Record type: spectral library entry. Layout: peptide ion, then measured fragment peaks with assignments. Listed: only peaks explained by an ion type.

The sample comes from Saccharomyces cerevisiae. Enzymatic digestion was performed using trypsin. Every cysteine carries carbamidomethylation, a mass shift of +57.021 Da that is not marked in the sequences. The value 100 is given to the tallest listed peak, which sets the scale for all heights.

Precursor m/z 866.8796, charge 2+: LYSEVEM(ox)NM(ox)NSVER
277.1513	43.8 "b2"
304.1629	100.0 "y2"
403.2318	35.0 "y3"
490.2699	26.6 "y4"
493.2343	38.4 "b4"
574.2853	43.4 "b5-18"
592.2957	24.6 "b5"
728.8160	71.5 "y12^2+"
751.3506	24.1 "y6"
857.8737	23.2 "prec-18^2+"
858.3649	54.7 "prec-17^2+"
Probability: 0.99

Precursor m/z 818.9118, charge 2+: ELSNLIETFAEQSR
243.1335	3.1 "b2"
262.1529	2.9 "y2"
312.1560	7.1 "b3-18"
315.1631	11.8 "internal LSN"
320.1586	3.8 "internal TFA"
330.1653	5.1 "b3"
356.2170	4.1 "internal LIE"
390.2059	8.9 "y3"
426.1993	10.3 "b4-18"
427.1779	4.8 "b4-17"
428.2480	3.5 "internal LSNL"
444.2087	18.1 "b4"
519.2493	33.2 "y4"
529.2969	10.1 "a5"
539.2812	37.1 "b5-18"
557.2921	42.7 "b5"
590.2854	25.9 "y5"
597.3134	5.8 "y10^2+"
652.3591	21.6 "b6-18"
653.3503	10.1 "b6-17"
670.3773	18.8 "b6"
737.3535	18.8 "y6"
781.4061	4.4 "b7-18"
809.8990	17.1 "prec-18^2+"
838.4043	30.2 "y7"
967.4438	39.0 "y8"
1080.5281	32.9 "y9"
1118.5702	2.7 "b10"
1394.6813	18.1 "y12"
1636.8134	100.0 "prec"
Probability: 0.99

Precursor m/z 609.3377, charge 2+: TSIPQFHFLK
276.1357	3.3 "internal QF"
284.1568	19.5 "b3-18"
401.7116	7.4 "y6-17^2+"
450.2439	5.8 "y7-17^2+"
544.3162	6.0 "y4"
656.3378	8.0 "b6-18"
691.3942	19.1 "y5"
770.3982	3.6 "internal PQFHFL"
899.4708	3.5 "y7-17"
916.5042	100.0 "y7"
958.4775	3.4 "b8"
1029.5925	6.3 "y8"
1098.6017	4.0 "y9-18"
Probability: 0.99